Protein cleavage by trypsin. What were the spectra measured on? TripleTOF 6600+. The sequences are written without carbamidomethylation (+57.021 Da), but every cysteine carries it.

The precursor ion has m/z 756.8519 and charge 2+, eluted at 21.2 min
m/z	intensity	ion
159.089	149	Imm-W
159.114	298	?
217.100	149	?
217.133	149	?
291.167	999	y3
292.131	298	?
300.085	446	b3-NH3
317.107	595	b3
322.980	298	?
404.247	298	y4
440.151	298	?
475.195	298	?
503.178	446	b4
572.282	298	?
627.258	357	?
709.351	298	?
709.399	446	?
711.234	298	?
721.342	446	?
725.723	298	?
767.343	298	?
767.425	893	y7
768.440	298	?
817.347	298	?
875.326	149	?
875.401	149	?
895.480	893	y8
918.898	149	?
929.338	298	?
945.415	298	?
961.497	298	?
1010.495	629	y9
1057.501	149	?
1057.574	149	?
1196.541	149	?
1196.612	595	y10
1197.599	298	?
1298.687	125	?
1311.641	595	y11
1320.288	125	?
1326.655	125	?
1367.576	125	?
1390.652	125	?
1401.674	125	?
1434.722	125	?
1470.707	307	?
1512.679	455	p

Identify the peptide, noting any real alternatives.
{"SNDWDQVTYIGSK": 0.99}

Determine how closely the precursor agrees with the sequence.
Theoretical m/z 756.8519; mass error 0.0 ppm.